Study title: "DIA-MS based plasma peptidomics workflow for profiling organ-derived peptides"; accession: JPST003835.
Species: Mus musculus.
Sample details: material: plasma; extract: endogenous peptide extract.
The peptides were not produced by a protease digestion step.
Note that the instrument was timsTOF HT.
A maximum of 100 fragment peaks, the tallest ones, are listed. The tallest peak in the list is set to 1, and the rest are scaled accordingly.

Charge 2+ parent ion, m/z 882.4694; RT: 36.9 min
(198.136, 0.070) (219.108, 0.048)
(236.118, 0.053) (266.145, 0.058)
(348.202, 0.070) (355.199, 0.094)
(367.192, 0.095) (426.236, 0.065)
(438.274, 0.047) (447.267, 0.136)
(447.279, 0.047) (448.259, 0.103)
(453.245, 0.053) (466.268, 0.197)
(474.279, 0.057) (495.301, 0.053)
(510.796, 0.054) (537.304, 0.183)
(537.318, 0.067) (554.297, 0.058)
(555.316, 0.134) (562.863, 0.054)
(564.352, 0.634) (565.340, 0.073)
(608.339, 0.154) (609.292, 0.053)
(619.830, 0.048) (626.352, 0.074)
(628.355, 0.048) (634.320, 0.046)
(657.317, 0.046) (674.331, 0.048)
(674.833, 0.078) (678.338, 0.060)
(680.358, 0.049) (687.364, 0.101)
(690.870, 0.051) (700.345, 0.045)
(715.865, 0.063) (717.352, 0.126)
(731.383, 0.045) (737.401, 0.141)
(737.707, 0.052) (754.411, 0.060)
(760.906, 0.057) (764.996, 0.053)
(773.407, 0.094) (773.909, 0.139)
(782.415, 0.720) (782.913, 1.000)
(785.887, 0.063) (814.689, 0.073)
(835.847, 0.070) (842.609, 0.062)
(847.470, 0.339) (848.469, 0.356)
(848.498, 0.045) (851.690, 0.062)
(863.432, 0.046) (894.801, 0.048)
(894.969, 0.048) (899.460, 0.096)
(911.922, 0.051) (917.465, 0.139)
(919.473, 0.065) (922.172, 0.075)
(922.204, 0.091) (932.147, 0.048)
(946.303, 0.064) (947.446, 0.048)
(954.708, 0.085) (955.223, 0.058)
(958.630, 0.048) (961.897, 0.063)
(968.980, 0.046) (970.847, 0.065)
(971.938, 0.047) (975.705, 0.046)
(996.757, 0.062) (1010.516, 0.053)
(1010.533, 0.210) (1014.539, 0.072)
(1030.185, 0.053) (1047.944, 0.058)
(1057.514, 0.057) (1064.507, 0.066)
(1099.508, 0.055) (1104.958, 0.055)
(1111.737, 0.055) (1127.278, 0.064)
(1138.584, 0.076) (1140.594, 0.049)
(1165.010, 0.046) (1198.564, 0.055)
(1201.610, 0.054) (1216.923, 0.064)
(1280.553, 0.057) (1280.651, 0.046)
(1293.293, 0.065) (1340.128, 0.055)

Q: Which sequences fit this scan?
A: SLPSVAAQYPADPHLVV (prob. 99%)

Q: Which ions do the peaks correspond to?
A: 564.35 -> y5, 847.47 -> y8 +PAD, 1010.53 -> y9 +Y, 1138.58 -> y10 +Q, 782.42 -> y15 2+, 555.32 -> b6, 626.35 -> b7 +A, 754.41 -> b8 +Q, 1014.54 -> b10 +YP, 773.41 -> y15-H2O 2+, 773.91 -> y15-NH3 2+, 466.27 -> b5-H2O, 537.30 -> b6-H2O, 608.34 -> b7-H2O, 899.46 -> b9-H2O, 348.20 -> PHL internal, 355.20 -> PSVA internal, 426.24 -> PSVAA internal, 554.30 -> PSVAAQ internal, 782.91 -> y15 2+ M+1, 848.47 -> y8 M+1

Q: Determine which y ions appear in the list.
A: y5, y8, y9, y10 and y15.

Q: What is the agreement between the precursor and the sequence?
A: Error in ppm: -0.6 (calculated m/z 882.4700).